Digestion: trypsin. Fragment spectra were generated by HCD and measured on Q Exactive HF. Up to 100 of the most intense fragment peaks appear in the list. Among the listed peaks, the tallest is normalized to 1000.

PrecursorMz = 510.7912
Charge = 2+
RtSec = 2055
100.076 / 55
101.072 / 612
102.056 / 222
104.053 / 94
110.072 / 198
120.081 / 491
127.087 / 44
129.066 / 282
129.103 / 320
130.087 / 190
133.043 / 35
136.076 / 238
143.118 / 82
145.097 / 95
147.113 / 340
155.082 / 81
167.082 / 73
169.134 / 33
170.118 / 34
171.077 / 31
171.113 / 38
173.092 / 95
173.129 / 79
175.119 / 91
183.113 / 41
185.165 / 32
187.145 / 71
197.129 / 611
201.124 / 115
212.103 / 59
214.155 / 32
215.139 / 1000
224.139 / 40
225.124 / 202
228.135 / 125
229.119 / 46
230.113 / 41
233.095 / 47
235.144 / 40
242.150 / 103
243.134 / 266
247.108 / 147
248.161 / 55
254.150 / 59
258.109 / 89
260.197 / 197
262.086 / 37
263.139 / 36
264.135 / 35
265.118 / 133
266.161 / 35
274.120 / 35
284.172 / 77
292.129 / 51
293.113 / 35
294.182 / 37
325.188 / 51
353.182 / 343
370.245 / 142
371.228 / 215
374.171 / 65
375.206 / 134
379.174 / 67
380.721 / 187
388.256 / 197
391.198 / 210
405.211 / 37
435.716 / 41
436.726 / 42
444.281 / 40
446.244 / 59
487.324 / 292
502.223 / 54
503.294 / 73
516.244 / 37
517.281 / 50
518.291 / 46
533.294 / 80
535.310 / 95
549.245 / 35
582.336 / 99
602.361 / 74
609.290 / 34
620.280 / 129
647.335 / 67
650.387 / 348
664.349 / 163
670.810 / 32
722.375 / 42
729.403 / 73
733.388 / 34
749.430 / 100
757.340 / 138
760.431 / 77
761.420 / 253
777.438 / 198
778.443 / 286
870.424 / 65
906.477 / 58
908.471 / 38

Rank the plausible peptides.
EIQYVQLK
Confidence: 0.99
Close rivals: none close

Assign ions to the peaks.
y1	147.113
y2	260.197
y3	388.256
y4	487.324
y5	650.387
y6	778.443
b2	243.134
y1-18	129.103
y1-17	130.087
y3-18	370.245
y3-17	371.228
y6-17	761.420
b2-18	225.124
b3-18	353.182
b4-18	516.244
a1	102.056
a2	215.139
int(QYV)	391.198
int(IQY)	405.211
Q immonium	101.072
Y immonium	136.076
Looks chimeric with: ATQMDIIHAENMR/3 at m/z 510.58, with b2 173.092, y1 175.119, y4 549.245, y5 620.280, y6 757.340, y7 870.424